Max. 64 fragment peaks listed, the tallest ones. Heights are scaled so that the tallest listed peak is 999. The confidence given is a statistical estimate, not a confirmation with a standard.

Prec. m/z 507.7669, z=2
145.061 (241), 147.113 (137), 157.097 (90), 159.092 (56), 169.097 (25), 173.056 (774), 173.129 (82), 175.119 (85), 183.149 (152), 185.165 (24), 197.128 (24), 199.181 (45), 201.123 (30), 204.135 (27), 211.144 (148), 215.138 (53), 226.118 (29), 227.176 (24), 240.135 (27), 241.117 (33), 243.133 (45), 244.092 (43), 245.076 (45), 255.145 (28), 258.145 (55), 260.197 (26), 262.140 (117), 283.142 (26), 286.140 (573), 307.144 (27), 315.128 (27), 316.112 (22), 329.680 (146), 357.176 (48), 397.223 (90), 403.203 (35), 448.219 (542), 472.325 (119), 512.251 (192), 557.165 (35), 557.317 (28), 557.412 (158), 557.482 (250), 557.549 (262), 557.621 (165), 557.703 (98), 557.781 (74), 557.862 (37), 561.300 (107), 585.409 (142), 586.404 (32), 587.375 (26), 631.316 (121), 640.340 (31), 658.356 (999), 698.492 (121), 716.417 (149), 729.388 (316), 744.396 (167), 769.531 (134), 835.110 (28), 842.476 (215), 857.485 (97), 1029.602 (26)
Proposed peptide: [Carbamyl]-Q[Deamidated]LAPIWDK
Posterior probability: 99%
Mods: carbamylation on the N-terminus and deamidation on Q1; Calculated monoisotopic mass: 1013.5182 Da; Precursor mass error: +1.0 ppm; Protein match: Protein disulfide-isomerase (P4HB, P07237); Residues: 402-409; Organism: Homo sapiens; Precursor neutral mass: 1013.519 Da
Ions assigned:
| m/z | ion |
|---|---|
| 147.113 | y1 |
| 262.140 | y2 |
| 448.219 | y3 |
| 561.300 | y4 |
| 658.356 | y5 |
| 329.680 | y5++ |
| 729.388 | y6 |
| 842.476 | y7 |
| 173.056 | b1 |
| 286.140 | b2 |
| 357.176 | b3 |
| 640.340 | y5-H2O |
| 145.061 | a1 |
| 258.145 | a2 |
| 169.097 | int AP |
| 183.149 | int PI-CO |
| 211.144 | int PI |
| 397.223 | int PIW |
| 512.251 | int PIWD |
| 159.092 | W immonium |

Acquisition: The sample comes from Homo sapiens. Sample details: strain: NB4; material: cells; medium: RPMI-1640; method: label-free nanoLC-MS/MS, Q Exactive, Top10 HCD. Digestion of the proteins employed trypsin. Method used for fragmentation: HCD.